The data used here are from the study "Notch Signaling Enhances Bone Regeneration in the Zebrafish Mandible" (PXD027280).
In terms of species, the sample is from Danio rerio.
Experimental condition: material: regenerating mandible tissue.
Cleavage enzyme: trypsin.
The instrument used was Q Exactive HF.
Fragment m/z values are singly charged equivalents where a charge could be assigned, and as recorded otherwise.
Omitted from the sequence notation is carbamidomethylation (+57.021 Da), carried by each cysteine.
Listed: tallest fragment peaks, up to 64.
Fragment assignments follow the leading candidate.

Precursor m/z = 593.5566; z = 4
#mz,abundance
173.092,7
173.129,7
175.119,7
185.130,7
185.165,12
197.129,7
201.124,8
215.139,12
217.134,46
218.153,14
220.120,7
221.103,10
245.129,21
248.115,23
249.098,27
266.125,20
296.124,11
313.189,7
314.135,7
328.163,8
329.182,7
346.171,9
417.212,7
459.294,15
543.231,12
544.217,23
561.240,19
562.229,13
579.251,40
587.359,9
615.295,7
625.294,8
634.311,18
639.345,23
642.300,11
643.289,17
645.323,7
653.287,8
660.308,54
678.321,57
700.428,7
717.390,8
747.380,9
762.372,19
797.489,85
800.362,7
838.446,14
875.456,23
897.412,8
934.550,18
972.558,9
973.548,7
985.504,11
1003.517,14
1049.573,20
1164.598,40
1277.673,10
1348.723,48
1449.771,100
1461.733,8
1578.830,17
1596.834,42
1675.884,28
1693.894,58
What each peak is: y2 at 218.15 | y4 at 459.29 | y5 at 587.36 | y6 at 700.43 | y7 at 797.49 | y8 at 934.55 | y9 at 1049.57 | y10 at 1164.60 | y11 at 1277.67 | y11^2 at 639.35 | y12 at 1348.72 | y13 at 1449.77 | y14 at 1596.83 | y15 at 1693.89 | b2 at 266.13 | b5 at 579.25 | b6 at 678.32 | y2-NH3 at 201.12 | y3-NH3 at 329.18 | y14-H2O at 1578.83 | y15-H2O at 1675.88 | y15-H2O^2 at 838.45 | b2-H2O at 248.12 | b2-NH3 at 249.10 | b5-H2O at 561.24 | b5-NH3 at 562.23 | b6-H2O at 660.31 | internal TA at 173.09 | internal AI at 185.13 | internal VP at 197.13 | internal PF-CO at 217.13 | internal PF at 245.13 | internal PDT-H2O at 296.12 | internal LQA at 313.19 | internal PDT at 314.14 | internal PFTA at 417.21 | internal PFTAID at 645.32
Peptide call: QHPDTVPFTAIDDHPLQLQAK
Chance of being right: 0.99
PTMs: none; Formula: C106H163N29O33; Calculated mass: 2370.1968 Da; Intensity explained: 76%; Backbone bonds with an ion: 15 of 20; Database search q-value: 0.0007; Source protein: Nebulin isoform X1 (neb, A0AC58GGB3); Organism: Danio rerio; Observed mass: 2370.197 Da